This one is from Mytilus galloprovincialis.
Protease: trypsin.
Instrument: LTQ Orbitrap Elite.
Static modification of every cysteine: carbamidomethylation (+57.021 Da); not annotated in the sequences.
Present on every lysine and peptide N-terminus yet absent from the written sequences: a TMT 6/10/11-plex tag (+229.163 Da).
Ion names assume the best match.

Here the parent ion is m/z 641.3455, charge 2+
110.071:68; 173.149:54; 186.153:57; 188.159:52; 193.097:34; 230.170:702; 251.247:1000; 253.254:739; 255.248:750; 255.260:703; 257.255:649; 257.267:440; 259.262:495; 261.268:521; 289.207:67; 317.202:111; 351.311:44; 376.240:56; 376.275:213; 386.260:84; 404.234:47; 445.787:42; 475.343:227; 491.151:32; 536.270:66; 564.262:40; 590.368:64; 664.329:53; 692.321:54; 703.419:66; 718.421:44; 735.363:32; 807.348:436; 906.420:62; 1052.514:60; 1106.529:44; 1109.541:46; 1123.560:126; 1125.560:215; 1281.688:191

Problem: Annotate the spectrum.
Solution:
376.28	y1
475.34	y2
590.37	y3
718.42	y4
317.20	b1
404.23	b2
564.26	b3
692.32	b4
807.35	b5
906.42	b6
289.21	a1
376.24	a2
536.27	a3
664.33	a4
1281.69	parent
230.17	tag ion

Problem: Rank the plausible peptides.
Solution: SSCQDVK
Certainty: almost certain, 99%

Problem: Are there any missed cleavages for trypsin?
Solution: None were missed.

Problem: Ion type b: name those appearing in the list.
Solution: b1, b2, b3, b4, b5 and b6.

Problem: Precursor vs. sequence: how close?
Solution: Taking 641.3473 as the calculated m/z, the error equals -2.8 ppm.

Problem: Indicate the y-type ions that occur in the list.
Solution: y1, y2, y3 and y4.